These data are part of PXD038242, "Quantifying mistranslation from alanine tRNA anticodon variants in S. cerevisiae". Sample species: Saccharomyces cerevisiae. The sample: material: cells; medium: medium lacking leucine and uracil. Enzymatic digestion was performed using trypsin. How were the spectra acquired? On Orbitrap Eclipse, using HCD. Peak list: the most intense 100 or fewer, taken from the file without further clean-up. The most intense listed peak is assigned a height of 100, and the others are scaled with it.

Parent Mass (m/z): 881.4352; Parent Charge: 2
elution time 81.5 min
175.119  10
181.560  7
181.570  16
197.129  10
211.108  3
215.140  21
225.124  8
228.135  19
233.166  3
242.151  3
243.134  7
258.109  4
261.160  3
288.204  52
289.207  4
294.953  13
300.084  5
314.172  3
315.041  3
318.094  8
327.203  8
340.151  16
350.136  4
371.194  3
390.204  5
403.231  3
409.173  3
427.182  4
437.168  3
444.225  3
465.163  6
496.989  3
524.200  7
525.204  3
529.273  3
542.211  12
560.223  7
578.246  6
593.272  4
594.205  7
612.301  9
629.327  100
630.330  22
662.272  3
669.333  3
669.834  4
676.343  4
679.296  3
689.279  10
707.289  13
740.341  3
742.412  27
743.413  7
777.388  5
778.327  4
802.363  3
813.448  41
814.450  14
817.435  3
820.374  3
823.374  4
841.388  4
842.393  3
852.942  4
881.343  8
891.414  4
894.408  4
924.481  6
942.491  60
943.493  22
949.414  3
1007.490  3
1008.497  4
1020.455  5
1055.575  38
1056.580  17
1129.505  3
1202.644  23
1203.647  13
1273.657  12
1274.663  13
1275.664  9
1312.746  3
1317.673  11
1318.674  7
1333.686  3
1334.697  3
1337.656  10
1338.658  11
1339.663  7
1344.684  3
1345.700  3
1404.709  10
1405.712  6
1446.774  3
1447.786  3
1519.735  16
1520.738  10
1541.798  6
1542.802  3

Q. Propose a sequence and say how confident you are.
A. EIDSDFLEAIPEDIR (0.99)

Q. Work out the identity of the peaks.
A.
mz,ion
175.119,y1 +R
288.204,y2 +I
403.231,y3 +D
629.327,y5 +PE
742.412,y6 +I
813.448,y7 +A
942.491,y8 +E
1055.575,y9 +L
1202.644,y10 +F
1317.673,y11 +D
1404.709,y12 +S
1519.735,y13 +D
243.134,b2 +EI
560.223,b5 +DSD
707.289,b6 +F
820.374,b7 +L
949.414,b8 +E
1020.455,b9 +A
612.301,y5-NH3
924.481,y8-H2O
225.124,b2-H2O
340.151,b3-H2O
427.182,b4-H2O
542.211,b5-H2O
689.279,b6-H2O
802.363,b7-H2O
215.140,a2
679.296,a6
233.166,FL-CO internal
261.160,FL internal
300.084,DSD-H2O internal
314.172,LEA internal
318.094,DSD internal
350.136,SDF internal
390.204,FLE internal
465.163,DSDF internal
289.207,y2 isotope
630.330,y5 isotope
743.413,y6 isotope
814.450,y7 isotope
943.493,y8 isotope
1056.580,y9 isotope
1203.647,y10 isotope
1318.674,y11 isotope
1405.712,y12 isotope
1520.738,y13 isotope

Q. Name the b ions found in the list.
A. b2, b5, b6, b7, b8 and b9.